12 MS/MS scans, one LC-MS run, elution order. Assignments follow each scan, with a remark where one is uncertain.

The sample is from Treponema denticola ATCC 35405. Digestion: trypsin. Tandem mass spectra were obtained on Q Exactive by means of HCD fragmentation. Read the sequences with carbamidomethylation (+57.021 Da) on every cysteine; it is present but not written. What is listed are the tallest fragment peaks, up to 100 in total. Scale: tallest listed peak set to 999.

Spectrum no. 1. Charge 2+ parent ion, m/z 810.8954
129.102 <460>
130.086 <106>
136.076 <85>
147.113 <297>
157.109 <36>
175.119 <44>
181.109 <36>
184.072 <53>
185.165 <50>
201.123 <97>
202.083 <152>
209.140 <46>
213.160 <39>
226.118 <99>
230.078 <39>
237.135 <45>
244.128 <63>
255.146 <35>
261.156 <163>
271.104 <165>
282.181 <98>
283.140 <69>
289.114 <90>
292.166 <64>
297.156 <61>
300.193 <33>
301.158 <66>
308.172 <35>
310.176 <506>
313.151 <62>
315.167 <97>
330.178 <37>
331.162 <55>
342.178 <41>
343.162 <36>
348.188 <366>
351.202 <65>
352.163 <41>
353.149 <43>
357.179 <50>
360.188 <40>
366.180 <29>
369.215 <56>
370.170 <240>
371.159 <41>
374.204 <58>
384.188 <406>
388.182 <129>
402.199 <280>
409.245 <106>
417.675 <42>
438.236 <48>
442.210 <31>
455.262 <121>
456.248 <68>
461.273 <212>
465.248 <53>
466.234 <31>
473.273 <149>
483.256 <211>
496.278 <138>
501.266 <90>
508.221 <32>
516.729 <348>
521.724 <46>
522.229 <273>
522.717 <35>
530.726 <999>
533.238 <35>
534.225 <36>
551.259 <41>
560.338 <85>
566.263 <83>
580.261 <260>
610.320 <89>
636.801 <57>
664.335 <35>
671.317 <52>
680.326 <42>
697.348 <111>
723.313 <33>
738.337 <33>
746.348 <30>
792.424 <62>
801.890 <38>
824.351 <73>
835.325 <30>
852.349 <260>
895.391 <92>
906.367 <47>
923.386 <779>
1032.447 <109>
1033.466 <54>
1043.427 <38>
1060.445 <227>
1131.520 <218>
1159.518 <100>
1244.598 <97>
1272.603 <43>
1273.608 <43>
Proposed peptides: {"RYSDNSEAHVISNK with an M+1 precursor": "firm"}
Ions assigned:
129.102: y1-H2O
130.086: y1-NH3
136.076: imm. Y
147.113: y1
184.072: int NS-H2O
185.165: int VI-CO
201.123: int IS
202.083: int NS
209.140: int HV-CO
213.160: int VI
230.078: int DN
237.135: int HV
244.128: y2-NH3
261.156: y2
282.181: int VIS-H2O
297.156: int ISN-H2O
300.193: int VIS
308.172: int AHV
315.167: int ISN
330.178: y3-H2O
331.162: y3-NH3
348.188: y3
417.675: b7-H2O++
461.273: y4
521.724: b9-H2O++
522.229: b4
530.726: b9++
560.338: y5
580.261: b10++
636.801: b11++
671.317: b12-H2O++
723.313: b6
824.351: a7
835.325: b7-NH3
852.349: b7
895.391: a8
906.367: b8-NH3
923.386: b8
1032.447: a9
1043.427: b9-NH3
1060.445: b9
1131.520: a10
1159.518: b10
1244.598: a11
1272.603: b11
1273.608: b11 M+1

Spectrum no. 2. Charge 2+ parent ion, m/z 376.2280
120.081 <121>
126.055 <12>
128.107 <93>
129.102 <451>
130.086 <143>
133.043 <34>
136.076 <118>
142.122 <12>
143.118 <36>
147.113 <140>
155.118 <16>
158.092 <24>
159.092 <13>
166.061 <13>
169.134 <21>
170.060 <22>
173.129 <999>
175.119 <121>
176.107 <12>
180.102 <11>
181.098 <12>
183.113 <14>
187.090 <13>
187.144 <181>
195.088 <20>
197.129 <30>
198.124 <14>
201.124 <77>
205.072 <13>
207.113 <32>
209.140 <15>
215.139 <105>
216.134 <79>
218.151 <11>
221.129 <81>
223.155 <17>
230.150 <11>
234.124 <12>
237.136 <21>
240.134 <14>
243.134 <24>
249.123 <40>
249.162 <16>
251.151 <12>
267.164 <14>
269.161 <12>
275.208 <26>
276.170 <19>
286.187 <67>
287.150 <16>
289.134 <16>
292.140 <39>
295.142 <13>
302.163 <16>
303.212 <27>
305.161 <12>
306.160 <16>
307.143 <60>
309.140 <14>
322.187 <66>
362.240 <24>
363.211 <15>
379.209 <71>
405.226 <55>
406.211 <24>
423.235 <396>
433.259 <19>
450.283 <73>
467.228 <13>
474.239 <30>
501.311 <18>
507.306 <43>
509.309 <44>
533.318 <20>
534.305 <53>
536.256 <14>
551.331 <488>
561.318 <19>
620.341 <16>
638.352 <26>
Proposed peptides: no reliable match

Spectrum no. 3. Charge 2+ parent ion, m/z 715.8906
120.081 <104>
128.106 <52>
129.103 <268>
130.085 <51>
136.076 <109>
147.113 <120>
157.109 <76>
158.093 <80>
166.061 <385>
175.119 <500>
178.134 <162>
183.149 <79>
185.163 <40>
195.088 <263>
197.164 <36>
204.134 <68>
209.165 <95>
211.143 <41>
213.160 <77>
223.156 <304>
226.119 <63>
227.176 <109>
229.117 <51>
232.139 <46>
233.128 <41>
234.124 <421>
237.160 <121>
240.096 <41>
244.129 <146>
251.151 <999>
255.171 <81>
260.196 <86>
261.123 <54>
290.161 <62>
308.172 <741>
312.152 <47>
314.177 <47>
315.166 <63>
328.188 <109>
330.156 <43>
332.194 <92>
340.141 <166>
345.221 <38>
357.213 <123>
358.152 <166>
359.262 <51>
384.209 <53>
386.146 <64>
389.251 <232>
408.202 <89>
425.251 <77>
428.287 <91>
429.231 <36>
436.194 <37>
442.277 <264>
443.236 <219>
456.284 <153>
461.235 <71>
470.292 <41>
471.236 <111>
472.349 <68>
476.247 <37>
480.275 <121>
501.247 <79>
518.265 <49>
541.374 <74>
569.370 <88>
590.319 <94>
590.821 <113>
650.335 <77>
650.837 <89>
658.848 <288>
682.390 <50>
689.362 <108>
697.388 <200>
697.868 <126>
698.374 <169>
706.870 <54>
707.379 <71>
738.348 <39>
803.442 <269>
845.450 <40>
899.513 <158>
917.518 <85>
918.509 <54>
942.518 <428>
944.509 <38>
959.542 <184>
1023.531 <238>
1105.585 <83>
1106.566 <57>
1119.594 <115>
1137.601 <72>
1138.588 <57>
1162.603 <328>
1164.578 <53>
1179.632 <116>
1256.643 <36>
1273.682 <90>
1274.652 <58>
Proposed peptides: {"LHGYPYTRPIGR with an M+1 precursor": "firm"}
Ions assigned:
136.076: imm. Y
157.109: y1-H2O
158.093: y1-NH3
175.119: y1
183.149: int PI-CO
195.088: int HG
211.143: int PI
223.156: a2
232.139: y2
233.128: int YP-CO
251.151: b2
261.123: int YP
290.161: b3-H2O
308.172: b3
345.221: y3
358.152: int HGY
425.251: y4-NH3
442.277: y4
471.236: b4
480.275: y8++
590.319: y10++
590.821: b10-H2O++
650.335: y11-NH3++
650.837: y11-NH3++ M+1
658.848: y11++
706.870: p-NH3++
942.518: y8-NH3
959.542: y8
1105.585: y9-NH3
1162.603: y10-NH3
1179.632: y10

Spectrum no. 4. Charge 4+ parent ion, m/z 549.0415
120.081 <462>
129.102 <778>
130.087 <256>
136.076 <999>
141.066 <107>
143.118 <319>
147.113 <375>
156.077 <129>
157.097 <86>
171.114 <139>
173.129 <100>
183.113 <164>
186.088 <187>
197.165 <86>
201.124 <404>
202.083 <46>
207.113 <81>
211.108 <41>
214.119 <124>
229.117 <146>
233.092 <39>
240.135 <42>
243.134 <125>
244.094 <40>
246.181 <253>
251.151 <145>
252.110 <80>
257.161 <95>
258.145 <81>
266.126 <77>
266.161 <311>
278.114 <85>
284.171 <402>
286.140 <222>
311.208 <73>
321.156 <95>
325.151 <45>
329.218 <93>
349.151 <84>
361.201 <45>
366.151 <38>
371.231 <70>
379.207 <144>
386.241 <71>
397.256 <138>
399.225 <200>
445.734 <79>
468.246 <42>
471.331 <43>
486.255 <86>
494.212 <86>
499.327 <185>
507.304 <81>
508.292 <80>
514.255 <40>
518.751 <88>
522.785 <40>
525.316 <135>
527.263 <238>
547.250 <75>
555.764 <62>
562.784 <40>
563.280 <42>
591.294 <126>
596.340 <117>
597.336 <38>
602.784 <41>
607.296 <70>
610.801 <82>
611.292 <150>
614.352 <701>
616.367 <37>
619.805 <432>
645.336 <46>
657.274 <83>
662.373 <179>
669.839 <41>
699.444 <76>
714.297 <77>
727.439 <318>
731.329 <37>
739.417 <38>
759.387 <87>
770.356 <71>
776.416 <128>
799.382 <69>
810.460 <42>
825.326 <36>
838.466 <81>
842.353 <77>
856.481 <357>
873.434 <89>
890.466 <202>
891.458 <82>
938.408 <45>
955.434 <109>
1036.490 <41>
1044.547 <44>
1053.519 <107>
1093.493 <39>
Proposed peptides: {"KSIGLDLEVGGAYNNHQLHK": "firm"}
Ions assigned:
129.102: y1-H2O
130.087: y1-NH3
136.076: imm. Y
143.118: int IG-CO
147.113: y1
157.097: int VG
171.114: int IG
173.129: int SI-CO
183.113: int SI-H2O
186.088: int GGA
201.124: int SI
214.119: int VGG
229.117: int LD
240.135: int SIG-H2O
243.134: int LE
251.151: int LH
252.110: int NH
258.145: int SIG
266.126: int HQ
266.161: y2-H2O
278.114: int YN
284.171: y2
286.140: int GLD
311.208: b3-H2O
329.218: b3
349.151: int AYN
366.151: int NNH
371.231: int SIGL
379.207: int HQL
386.241: b4
397.256: y3
399.225: int IGLD
445.734: y7++
471.331: a5
494.212: int NNHQ
499.327: b5
507.304: y4-H2O
508.292: y4-NH3
518.751: y8-NH3++
525.316: y4
527.263: y8++
562.784: y9++
563.280: y9++ M+1
591.294: y10++
596.340: b6-H2O
611.292: y11-NH3++
614.352: b6
619.805: y11++
662.373: y5
699.444: a7
727.439: b7
759.387: y6-NH3
776.416: y6
838.466: b8-H2O
856.481: b8
873.434: y7-NH3
890.466: y7
1036.490: y8-NH3
1053.519: y8

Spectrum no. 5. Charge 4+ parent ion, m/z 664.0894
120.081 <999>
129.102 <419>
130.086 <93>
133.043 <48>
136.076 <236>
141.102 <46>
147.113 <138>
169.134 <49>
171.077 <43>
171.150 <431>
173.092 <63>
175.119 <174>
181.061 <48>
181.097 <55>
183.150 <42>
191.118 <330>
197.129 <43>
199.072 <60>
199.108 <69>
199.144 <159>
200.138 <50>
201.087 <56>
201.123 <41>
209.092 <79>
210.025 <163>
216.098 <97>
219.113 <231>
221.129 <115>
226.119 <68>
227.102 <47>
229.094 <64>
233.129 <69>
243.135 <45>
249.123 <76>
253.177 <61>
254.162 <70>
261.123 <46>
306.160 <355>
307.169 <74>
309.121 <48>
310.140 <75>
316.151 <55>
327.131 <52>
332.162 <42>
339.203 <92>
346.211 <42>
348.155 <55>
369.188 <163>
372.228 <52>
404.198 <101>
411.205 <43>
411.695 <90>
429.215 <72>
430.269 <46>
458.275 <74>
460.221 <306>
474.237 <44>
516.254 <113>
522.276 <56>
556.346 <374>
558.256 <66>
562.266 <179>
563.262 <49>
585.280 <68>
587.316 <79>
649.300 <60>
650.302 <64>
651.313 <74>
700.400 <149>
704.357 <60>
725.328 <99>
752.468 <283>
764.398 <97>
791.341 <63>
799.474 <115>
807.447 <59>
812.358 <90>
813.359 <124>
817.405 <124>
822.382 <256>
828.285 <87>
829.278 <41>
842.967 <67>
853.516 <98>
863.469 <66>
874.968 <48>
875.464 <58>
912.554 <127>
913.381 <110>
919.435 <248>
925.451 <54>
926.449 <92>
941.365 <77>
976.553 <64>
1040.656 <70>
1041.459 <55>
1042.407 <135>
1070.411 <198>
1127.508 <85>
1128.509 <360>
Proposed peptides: {"FAESQGGNIATNDDKKLVLESLM[+15.9949]R with an M+1 precursor": "good"}
Ions assigned:
120.081: imm. F
175.119: y1
191.118: a2
219.113: b2
348.155: b3
458.275: y4-CH4SO
522.276: y4
587.316: y5-CH4SO
651.313: y5
700.400: y6-CH4SO
764.398: y6
791.341: b8
799.474: y7-CH4SO
842.967: y15-CH4SO++
863.469: y7
874.968: y15++
875.464: y15++ M+1
912.554: y8-CH4SO
976.553: y8
1040.656: y9-CH4SO

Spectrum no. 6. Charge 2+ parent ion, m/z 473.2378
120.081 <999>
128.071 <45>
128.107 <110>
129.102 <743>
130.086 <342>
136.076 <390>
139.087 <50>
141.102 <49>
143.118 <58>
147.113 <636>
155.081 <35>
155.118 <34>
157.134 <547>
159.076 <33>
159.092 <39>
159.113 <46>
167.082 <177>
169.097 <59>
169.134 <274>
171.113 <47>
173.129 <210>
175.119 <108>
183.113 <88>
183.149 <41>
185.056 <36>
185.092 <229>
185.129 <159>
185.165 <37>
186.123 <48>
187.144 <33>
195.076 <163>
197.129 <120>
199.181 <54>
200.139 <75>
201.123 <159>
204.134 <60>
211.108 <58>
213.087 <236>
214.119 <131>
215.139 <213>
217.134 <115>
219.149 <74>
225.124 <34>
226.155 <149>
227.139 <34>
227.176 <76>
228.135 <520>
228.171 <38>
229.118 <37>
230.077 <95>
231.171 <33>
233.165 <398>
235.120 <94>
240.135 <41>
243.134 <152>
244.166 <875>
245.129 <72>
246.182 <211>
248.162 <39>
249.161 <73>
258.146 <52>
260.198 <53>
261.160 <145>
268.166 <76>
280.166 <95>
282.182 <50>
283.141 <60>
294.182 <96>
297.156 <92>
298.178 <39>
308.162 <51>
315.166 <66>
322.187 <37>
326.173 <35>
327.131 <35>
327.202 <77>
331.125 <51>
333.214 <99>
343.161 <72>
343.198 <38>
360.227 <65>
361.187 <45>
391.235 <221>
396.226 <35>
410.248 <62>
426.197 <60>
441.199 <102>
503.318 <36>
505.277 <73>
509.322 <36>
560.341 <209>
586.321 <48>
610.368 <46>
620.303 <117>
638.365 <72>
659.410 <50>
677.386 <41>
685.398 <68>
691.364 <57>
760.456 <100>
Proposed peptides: {"[+26.0157]-EGLDNPFK": "tentative"}
Ions assigned:
120.081: imm. F
128.071: a1
129.102: y1-H2O
130.086: y1-NH3
147.113: y1
185.092: a2
195.076: b2-H2O
213.087: b2
294.182: y2
298.178: a3
308.162: b3-H2O
326.173: b3
327.131: int DNP
343.161: int LDN
391.235: y3
441.199: b4
505.277: y4
620.303: y5

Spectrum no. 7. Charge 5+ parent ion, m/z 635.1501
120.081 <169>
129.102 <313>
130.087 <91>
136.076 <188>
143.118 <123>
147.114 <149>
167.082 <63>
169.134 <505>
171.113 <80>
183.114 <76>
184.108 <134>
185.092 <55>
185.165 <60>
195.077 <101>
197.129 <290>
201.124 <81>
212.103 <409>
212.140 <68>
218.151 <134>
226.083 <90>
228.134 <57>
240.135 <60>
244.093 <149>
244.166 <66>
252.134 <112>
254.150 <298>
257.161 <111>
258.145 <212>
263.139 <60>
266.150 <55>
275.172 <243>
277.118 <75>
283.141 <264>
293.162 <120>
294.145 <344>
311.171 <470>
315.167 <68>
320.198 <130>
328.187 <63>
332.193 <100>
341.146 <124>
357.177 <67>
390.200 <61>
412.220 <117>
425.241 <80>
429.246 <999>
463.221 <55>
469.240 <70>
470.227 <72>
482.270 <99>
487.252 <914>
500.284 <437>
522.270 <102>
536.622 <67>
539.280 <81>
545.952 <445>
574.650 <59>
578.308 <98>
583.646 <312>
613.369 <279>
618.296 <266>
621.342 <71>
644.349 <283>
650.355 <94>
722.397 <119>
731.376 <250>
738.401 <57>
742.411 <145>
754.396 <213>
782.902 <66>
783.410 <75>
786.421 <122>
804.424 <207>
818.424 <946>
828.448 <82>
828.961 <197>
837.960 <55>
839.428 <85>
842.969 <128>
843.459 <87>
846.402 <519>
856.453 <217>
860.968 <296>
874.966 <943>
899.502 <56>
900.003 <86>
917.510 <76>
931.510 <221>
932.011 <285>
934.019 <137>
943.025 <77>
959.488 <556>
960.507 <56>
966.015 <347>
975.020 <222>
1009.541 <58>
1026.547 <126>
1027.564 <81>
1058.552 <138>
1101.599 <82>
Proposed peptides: {"M[+15.9949]KPSRPGQRPQIDGAILSPVGLNELAPNAK with an M+1 precursor": "good", "MKPSRP[+15.9949]GQRPQIDGAILSPVGLNELAPNAK with an M+1 precursor": "speculative"}
Ions assigned, assuming the first:
129.102: y1-H2O
130.087: y1-NH3
147.114: y1
201.124: y2-NH3
212.140: b2-CH4SO
218.151: y2
244.093: int DGA
254.150: int PVG
283.141: int PGQ
315.167: y3-NH3
332.193: y3
357.177: int QID
412.220: y4-NH3
429.246: y4
500.284: y5
522.270: b14+++
545.952: b15+++
583.646: b16+++
613.369: y6
621.342: b17+++
650.355: b18+++
742.411: y7
754.396: b13++
782.902: b14++
783.410: b14++ M+1
818.424: b15++
839.428: y8-NH3
856.453: y8
874.966: b16++
931.510: b17++
932.011: b17++ M+1
966.015: b18-H2O++
975.020: b18++
1009.541: y10-NH3
1101.599: b21++

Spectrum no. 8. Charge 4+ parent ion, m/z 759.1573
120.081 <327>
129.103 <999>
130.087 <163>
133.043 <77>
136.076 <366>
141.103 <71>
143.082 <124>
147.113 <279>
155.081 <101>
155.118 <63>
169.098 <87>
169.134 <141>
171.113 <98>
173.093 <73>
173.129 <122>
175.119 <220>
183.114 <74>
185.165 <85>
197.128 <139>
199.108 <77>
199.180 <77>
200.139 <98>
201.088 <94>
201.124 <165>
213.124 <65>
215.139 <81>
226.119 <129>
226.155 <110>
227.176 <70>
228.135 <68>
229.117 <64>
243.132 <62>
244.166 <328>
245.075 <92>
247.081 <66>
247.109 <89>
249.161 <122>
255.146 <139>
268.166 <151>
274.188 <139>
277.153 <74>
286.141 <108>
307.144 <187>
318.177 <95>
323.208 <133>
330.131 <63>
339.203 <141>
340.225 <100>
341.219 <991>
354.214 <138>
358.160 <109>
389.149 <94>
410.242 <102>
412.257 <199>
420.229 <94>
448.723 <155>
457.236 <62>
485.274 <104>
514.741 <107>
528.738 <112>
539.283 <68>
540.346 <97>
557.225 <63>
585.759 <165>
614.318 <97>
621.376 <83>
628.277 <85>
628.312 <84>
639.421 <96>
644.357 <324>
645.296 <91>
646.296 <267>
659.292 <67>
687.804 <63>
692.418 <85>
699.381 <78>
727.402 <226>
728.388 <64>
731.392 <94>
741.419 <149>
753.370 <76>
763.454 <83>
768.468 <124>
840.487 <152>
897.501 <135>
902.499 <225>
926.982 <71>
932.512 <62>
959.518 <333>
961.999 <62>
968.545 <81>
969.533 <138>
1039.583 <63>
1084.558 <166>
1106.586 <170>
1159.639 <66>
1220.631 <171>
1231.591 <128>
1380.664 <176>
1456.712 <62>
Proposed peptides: {"KAGLDELLEDM[+15.9949]PGAKPVAAAAAEEVKAPPK with an M+1 precursor": "good"}
Ions assigned:
120.081: b3-H2O++
129.103: y1-H2O
130.087: y1-NH3
147.113: y1
171.113: y3++
183.114: b2-NH3
200.139: b2
226.119: int PGA
226.155: y2-H2O
244.166: y2
268.166: int PVA
286.141: int GLD
323.208: y3-H2O
330.131: int AEE
339.203: int PVAA
341.219: y3
354.214: int PGAK
358.160: int LDE
410.242: int PVAAA
412.257: y4
485.274: b5
540.346: y5
614.318: b6
639.421: y6
727.402: b7
768.468: y7
840.487: b8
897.501: y8
961.999: b19++
968.545: y9
969.533: b9
1039.583: y10
1084.558: b10
1231.591: b11
1456.712: b14

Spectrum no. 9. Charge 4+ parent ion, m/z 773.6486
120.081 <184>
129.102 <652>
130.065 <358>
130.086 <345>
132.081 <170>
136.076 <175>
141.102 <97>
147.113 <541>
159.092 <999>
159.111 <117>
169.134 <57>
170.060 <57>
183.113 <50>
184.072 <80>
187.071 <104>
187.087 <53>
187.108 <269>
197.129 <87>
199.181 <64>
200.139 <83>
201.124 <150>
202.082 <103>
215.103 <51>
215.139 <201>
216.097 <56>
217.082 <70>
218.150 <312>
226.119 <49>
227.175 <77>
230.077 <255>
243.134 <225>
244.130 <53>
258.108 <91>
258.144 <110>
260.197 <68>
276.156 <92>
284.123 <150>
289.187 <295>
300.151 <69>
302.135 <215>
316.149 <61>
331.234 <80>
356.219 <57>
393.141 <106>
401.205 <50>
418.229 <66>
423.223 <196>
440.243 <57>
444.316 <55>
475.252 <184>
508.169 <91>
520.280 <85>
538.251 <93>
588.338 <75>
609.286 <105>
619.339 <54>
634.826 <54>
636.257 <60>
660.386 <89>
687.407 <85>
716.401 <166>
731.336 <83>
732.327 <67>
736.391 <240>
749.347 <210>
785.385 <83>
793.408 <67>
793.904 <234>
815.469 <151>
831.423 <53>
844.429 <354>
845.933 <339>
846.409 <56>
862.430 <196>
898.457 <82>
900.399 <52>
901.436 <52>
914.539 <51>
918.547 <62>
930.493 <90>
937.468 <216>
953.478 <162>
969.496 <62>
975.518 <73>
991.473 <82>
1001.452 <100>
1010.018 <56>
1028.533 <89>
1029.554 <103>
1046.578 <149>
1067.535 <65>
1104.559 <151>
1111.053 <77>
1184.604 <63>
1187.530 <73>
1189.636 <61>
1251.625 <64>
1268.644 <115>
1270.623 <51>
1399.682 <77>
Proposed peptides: {"NDYDKLILEIWTDSTVRPEDVLGEAAK with an M+1 precursor": "firm"}
Ions assigned:
129.102: y1-H2O
130.086: y1-NH3
136.076: imm. Y
147.113: y1
159.092: imm. W
187.071: int GE
187.108: int DV-CO
199.181: int LI-CO
200.139: y2-H2O
201.124: y2-NH3
202.082: a2
215.103: int DV
215.139: int LE-CO
217.082: int TD
218.150: y2
227.175: int LI
230.077: b2
243.134: int LE
244.130: int DK
258.108: int GEA
289.187: y3
356.219: int ILE
393.141: b3
401.205: y4-NH3
418.229: y4
475.252: y5
508.169: b4
520.280: int YDKL
588.338: y6
636.257: b5
687.407: y7
731.336: b6-H2O
732.327: b6-NH3
736.391: y14++
749.347: b6
785.385: y15-NH3++
793.904: y15++
844.429: y16++
862.430: b7
937.468: y17++
975.518: b8
1028.533: y10
1104.559: b9

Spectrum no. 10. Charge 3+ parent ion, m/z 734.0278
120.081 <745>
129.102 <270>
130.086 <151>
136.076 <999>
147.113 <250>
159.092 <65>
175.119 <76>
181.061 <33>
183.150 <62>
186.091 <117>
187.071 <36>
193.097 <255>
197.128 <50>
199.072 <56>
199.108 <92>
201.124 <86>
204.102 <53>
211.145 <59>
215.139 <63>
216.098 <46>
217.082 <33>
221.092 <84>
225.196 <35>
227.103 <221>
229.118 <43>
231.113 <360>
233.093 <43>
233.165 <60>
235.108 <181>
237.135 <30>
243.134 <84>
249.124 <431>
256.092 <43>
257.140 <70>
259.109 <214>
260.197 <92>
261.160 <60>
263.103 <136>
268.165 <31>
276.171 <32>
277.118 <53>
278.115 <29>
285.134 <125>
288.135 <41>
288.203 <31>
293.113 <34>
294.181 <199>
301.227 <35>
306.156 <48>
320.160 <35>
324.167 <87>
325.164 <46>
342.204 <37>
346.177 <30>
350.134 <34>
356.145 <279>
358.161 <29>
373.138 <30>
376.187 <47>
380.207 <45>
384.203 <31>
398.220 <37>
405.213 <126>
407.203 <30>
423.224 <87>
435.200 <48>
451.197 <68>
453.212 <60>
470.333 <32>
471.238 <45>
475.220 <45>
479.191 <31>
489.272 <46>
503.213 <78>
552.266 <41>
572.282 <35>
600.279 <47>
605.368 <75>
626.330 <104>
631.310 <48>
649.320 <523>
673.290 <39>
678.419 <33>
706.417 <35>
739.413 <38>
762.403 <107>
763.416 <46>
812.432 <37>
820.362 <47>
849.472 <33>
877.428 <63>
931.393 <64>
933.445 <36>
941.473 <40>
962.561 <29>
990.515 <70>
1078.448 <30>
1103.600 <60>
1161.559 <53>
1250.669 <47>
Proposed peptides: {"EFGYESVHFLLDIPEEFK with an M+1 precursor": "firm"}
Ions assigned:
120.081: imm. F
129.102: y1-H2O
130.086: y1-NH3
136.076: imm. Y
147.113: y1
183.150: int IP-CO
193.097: int GY-CO
199.072: int ES-H2O
199.108: int PE-CO
201.124: int LD-CO
211.145: int IP
217.082: int ES
221.092: int GY
227.103: int PE
229.118: int LD
233.165: int FL-CO
237.135: int VH
249.124: a2
257.140: int HF-CO
259.109: b2-H2O
261.160: int FL
276.171: y2-H2O
277.118: b2
285.134: int HF
293.113: int YE
294.181: y2
306.156: int SVH-H2O
324.167: int SVH
325.164: y5++
342.204: int LLD
350.134: int GYE
356.145: int PEE
384.203: int VHF
398.220: int HFL
405.213: y3-H2O
423.224: y3
453.212: int ESVH
471.238: int SVHF
479.191: b4-H2O
489.272: int FLLD
503.213: int PEEF
552.266: y4
631.310: y5-H2O
649.320: y5
762.403: y6
877.428: y7
931.393: b8-H2O
990.515: y8
1103.600: y9
1250.669: y10

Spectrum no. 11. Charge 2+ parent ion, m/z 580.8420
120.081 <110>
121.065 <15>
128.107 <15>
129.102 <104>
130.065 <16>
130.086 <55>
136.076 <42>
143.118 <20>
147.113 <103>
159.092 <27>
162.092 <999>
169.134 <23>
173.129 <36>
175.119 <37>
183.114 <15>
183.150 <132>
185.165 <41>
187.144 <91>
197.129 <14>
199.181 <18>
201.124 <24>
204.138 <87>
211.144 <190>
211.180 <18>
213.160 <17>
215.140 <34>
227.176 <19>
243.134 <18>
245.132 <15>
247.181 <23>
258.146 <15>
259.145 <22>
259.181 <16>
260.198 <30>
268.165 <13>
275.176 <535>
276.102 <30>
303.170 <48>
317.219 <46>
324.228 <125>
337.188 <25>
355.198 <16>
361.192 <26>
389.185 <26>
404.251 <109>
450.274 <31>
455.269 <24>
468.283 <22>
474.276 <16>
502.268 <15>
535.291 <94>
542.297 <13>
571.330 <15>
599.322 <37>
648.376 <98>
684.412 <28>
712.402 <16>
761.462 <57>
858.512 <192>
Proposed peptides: {"[+26.0157]-IYPLLMSGIK": "good"}
Ions assigned:
129.102: y1-H2O
130.086: y1-NH3
136.076: imm. Y
147.113: y1
258.146: int SGI
259.145: y5-H2O++
260.198: y2
275.176: a2
276.102: int MSG
303.170: b2
317.219: y3
324.228: int PLL
389.185: int LMSG
404.251: y4
455.269: int PLLM
535.291: y5
599.322: int PLLMSG
648.376: y6
761.462: y7
858.512: y8

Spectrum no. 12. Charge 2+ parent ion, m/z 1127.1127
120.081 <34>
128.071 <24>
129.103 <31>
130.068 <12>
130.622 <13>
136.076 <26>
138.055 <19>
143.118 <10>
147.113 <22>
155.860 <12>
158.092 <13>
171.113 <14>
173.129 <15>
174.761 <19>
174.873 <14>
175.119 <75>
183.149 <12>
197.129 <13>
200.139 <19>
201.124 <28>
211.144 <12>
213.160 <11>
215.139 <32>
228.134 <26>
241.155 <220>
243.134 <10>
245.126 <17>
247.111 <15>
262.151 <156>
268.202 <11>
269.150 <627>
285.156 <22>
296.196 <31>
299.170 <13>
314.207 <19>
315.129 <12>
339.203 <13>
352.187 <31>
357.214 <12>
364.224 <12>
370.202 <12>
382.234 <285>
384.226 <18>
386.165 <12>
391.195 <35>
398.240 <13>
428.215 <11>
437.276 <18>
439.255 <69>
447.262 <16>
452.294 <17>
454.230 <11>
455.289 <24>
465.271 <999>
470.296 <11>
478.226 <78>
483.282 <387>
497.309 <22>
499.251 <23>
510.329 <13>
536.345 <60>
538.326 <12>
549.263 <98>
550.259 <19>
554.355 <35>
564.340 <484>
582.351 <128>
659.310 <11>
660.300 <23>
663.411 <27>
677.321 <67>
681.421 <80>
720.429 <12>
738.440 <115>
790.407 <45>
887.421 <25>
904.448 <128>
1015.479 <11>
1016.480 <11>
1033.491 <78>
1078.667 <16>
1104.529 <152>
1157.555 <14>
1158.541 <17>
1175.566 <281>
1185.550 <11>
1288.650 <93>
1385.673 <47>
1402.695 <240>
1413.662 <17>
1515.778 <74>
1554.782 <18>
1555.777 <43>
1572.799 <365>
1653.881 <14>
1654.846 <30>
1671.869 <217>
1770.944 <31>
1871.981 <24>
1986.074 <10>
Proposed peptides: {"[+26.0157]-LELTVVGINIAAENLQASESR": "good"}
Ions assigned:
143.118: int GI-CO
158.092: y1-NH3
171.113: int GI
173.129: int TV-CO
175.119: y1
197.129: int LT-H2O
200.139: int IN-CO
201.124: int TV
215.139: int LT
228.134: int IN
241.155: a2
243.134: int EL
245.126: y2-NH3
262.151: y2
269.150: b2
285.156: int GIN
296.196: int LTV-H2O
299.170: int NIA
314.207: int LTV
315.129: int AEN
357.214: int TVVG
364.224: b3-H2O
382.234: b3
384.226: int VGIN
386.165: int AAEN
391.195: y3
398.240: int GINI
428.215: int AENL
455.289: a4
465.271: b4-H2O
478.226: y4
483.282: b4
549.263: y5
554.355: a5
564.340: b5-H2O
582.351: b5
659.310: y6-H2O
660.300: y6-NH3
663.411: b6-H2O
677.321: y6
681.421: b6
720.429: b7-H2O
738.440: b7
790.407: y7
887.421: y8-NH3
904.448: y8
1015.479: y9-H2O
1016.480: y9-H2O M+1
1033.491: y9
1104.529: y10
1157.555: y11-H2O
1158.541: y11-NH3
1175.566: y11
1288.650: y12
1385.673: y13-NH3
1402.695: y13
1515.778: y14
1554.782: y15-H2O
1555.777: y15-NH3
1572.799: y15
1654.846: y16-NH3
1671.869: y16
1770.944: y17
1871.981: y18